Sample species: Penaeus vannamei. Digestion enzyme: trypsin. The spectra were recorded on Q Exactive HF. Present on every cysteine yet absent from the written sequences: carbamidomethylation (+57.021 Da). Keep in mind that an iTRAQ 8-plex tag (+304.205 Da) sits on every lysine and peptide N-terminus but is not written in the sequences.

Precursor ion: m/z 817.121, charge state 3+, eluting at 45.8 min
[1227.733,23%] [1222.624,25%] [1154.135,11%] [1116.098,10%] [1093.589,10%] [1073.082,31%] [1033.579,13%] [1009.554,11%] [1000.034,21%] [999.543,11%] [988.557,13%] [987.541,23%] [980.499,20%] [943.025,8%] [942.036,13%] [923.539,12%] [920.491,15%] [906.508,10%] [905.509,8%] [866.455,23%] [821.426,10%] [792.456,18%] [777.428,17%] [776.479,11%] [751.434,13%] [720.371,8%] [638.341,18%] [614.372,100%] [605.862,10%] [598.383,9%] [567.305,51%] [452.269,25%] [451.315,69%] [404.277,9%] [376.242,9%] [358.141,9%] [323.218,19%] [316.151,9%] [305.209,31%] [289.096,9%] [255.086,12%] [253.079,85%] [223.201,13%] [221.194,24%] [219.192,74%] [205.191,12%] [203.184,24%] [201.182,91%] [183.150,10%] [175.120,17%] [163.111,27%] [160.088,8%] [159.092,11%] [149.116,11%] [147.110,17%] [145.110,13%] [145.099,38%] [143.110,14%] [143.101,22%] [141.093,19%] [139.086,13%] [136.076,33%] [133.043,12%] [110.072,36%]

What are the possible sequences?
FDALDNIEPPTRPLDK
Certainty: very strong

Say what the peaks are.
451.32: y1 +K; 776.48: y4 +PLD; 1227.73: y8; 614.37: y8(2+); 792.46: y11(2+) +NIE; 906.51: y13(2+) +LD; 942.04: y14(2+) +A; 999.54: y15(2+) +D; 567.31: b2 +FD; 638.34: b3 +A; 751.43: b4 +L; 866.46: b5 +D; 980.50: b6 +N; 1093.59: b7 +I; 1222.62: b8 +E; 1000.03: b15(2+); 605.86: y8-NH3(2+)

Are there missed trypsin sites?
It has none.

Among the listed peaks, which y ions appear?
y1, y4, y8, y11, y13, y14 and y15.